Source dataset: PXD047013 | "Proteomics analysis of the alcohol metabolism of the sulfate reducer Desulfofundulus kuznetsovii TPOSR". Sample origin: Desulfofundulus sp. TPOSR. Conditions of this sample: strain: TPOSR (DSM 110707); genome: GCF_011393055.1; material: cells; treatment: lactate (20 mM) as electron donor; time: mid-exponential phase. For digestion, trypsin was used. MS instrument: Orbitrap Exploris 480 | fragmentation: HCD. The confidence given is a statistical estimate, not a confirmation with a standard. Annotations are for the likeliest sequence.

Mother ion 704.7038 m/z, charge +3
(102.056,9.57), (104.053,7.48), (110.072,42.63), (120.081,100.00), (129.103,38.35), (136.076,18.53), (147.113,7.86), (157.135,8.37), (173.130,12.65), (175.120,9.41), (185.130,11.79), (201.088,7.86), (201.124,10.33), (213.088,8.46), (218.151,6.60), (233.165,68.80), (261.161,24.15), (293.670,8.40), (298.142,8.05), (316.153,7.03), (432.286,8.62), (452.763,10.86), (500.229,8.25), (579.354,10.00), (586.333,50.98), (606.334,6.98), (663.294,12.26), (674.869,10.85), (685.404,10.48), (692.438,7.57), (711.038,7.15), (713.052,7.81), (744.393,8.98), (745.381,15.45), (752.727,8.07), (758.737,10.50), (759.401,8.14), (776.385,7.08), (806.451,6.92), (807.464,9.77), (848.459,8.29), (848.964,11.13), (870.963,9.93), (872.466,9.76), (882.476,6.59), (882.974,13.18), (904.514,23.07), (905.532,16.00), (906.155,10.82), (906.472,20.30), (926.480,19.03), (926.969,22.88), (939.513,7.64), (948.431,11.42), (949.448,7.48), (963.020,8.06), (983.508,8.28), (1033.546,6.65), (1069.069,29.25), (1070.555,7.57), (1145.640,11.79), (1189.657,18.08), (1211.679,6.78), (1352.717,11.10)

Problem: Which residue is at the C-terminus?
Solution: K, lysine.

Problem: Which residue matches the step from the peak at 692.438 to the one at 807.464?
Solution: They sit 115.026 apart, and that matches aspartate (D) (residue mass 115.027).

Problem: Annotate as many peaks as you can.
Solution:
- 147.113: y1 +K
- 218.151: y2 +A
- 432.286: y4 +TL
- 579.354: y5 +F
- 692.438: y6 +I
- 807.464: y7 +D
- 904.514: y8 +P
- 452.763: y8^2
- 1033.546: y9 +E
- 1189.657: y11 +GV
- 1352.717: y12 +Y
- 745.381: y13^2 +H
- 926.480: y16^2 +AYQ
- 261.161: b2 +FL
- 983.508: b17^2
- 129.103: y1-H2O
- 201.124: y2-NH3
- 586.333: y11-H2O^2
- 233.165: a2
- 157.135: internal-LA-CO
- 185.130: internal-LA
- 213.088: internal-PD
- 500.229: internal-AYQH
- 102.056: imm(E)
- 110.072: imm(H)
- 120.081: imm(F)
- 136.076: imm(Y)

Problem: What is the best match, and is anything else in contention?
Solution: FLAYQHYGVEPDIFTLAK
Estimated probability: 0.99
Other contenders: -

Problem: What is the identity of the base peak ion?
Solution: mz=120.081; ion=imm(F); description=the immonium ion of phenylalanine